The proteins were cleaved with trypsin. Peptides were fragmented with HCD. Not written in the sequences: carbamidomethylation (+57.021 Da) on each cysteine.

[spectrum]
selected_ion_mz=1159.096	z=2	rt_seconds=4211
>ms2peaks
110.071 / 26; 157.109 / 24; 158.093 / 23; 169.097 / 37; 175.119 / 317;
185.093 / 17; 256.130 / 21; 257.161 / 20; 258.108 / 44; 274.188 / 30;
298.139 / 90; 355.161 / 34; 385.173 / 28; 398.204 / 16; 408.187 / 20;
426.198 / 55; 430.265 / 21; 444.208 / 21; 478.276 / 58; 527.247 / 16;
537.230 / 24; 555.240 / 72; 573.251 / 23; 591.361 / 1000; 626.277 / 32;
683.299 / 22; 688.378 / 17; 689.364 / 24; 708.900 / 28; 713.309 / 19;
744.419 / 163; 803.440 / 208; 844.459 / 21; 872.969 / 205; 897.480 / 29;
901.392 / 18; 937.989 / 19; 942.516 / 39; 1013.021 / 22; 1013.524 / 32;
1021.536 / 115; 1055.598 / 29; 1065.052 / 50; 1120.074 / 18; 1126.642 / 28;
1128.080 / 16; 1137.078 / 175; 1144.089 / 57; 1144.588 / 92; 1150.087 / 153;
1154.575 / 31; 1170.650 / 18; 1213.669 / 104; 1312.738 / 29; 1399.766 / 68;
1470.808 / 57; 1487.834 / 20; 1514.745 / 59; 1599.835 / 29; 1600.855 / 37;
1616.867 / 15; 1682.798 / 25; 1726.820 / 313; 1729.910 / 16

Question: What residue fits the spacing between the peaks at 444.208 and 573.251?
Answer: The spacing of 129.043 matches glutamine (Q) with deamidation, whose residue mass is 129.043.

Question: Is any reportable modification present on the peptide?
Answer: Yes, the following: deamidation on Q6.

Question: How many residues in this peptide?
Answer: Residues: 23.

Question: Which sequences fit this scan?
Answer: TSSPAQ[Deamidated]GAEASVSALRPDLGFVR
Certainty: 99%
Competing matches: n/a

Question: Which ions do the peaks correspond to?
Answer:
mz,ion
591.36,y5
175.12,y1
1726.82,b18
803.44,y7
872.97,y17^2+
744.42,y14^2+
1150.09,p-18^2+
1021.54,y20^2+
1213.67,y11-17
298.14,internal PAQ[Deamidated]
555.24,b6-18
1399.77,y13-17
1514.75,b16
478.28,y4
1470.81,y14-17
426.20,b5-18
1065.05,y21^2+
258.11,b3-18
942.52,y8-17
169.10,internal PA
355.16,b4-18
1013.52,y20-17^2+ iso1
274.19,y2
1599.84,y15-17
1055.60,y9-17
1312.74,y12-17
708.90,y13^2+
385.17,internal SPAQ[Deamidated]
1126.64,y10-17
689.36,y6-17
157.11,y1-18
158.09,y1-17
573.25,b6
1013.02,y20-17^2+
683.30,b8-18
844.46,y16^2+
444.21,b5
256.13,internal SPA
257.16,y2-17
1487.83,y14
901.39,b10
185.09,internal SP
688.38,y6-18
1616.87,y15

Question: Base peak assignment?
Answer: m/z 591.361 is y5: the last 5 residues (LGFVR), charge 1+.

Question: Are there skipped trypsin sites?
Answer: None present.

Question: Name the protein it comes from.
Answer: Plasmolipin (PLLP, Q9Y342), residues 12 to 34.

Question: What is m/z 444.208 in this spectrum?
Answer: m/z 444.208 corresponds to b5, i.e. the first 5 residues (TSSPA), charge 1+.